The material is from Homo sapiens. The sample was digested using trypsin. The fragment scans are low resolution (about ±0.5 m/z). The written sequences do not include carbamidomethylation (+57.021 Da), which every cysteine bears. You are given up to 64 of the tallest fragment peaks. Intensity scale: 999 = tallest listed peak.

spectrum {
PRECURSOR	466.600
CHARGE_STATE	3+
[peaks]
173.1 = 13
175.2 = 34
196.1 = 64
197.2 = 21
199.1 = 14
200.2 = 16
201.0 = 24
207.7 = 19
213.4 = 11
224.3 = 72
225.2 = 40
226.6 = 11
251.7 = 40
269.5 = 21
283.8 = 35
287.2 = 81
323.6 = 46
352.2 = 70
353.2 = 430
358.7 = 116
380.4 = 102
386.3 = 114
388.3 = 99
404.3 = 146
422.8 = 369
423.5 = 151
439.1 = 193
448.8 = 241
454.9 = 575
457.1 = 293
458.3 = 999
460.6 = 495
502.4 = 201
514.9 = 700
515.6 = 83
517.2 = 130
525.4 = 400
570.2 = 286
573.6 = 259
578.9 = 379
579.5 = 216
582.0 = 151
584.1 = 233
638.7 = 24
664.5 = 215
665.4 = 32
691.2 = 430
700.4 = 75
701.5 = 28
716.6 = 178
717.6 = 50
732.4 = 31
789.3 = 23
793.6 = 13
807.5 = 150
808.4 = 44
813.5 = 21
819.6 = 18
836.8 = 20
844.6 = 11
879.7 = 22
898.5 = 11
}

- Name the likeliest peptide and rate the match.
  QLQLAQE[+14.0157]AAQKR
Reliability: 0.90
Other contenders: none in contention

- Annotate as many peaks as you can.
  458.3 → y8++
514.9 → y9++
460.6 → parent-H2O+++
578.9 → y10++
422.8 → y7++
570.2 → y10-H2O++
573.6 → y5+
448.8 → b8++
664.5 → b6-H2O+
502.4 → y4+
716.6 → y6+
404.3 → b7-H2O++
224.3 → b2-H2O+
717.6 → y6+ isotope
175.2 → y1+
665.4 → b6-H2O+ isotope
879.7 → b8-NH3+
844.6 → y7+

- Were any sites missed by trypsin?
  1, located after K11.